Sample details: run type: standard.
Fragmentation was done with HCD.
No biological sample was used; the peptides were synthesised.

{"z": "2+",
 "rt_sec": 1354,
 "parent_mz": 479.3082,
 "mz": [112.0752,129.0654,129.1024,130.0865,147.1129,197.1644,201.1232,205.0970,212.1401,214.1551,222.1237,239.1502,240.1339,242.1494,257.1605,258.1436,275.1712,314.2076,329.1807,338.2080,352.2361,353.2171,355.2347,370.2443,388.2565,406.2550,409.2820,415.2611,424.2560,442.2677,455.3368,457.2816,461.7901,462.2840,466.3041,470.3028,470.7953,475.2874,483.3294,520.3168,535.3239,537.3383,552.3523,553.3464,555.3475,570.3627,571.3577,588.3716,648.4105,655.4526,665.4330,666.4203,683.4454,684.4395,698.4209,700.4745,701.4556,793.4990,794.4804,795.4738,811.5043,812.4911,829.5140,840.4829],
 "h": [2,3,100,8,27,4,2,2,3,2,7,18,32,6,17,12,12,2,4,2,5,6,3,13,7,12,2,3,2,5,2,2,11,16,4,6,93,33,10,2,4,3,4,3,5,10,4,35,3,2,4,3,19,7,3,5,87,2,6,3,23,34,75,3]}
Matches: {"KQIISLQK": 0.99}
PTMs: none
Molecular formula: C43H80N12O12
Share of listed intensity explained: 89%
Fragment assignments: 147.1129 (y1), 275.1712 (y2), 388.2565 (y3), 475.2874 (y4), 588.3716 (y5), 701.4556 (y6), 829.5140 (y7), 415.2611 (y7²⁺), 257.1605 (b2), 370.2443 (b3), 483.3294 (b4), 570.3627 (b5), 683.4454 (b6), 811.5043 (b7), 406.2550 (b7²⁺), 129.1024 (y1-H2O), 130.0865 (y1-NH3), 258.1436 (y2-NH3), 457.2816 (y4-H2O), 812.4911 (y7-NH3), 239.1502 (b2-H2O), 240.1339 (b2-NH3), 352.2361 (b3-H2O), 353.2171 (b3-NH3), 466.3041 (b4-NH3), 552.3523 (b5-H2O), 665.4330 (b6-H2O), 666.4203 (b6-NH3), 793.4990 (b7-H2O), 794.4804 (b7-NH3), 455.3368 (a4), 655.4526 (a6), 470.3028 (precursor-H2O²⁺), 470.7953 (precursor-NH3²⁺), 201.1232 (internal IS), 214.1551 (internal QI-CO), 242.1494 (internal QI), 314.2076 (internal IIS), 329.1807 (internal SLQ), 355.2347 (internal QII), 442.2677 (internal QIIS)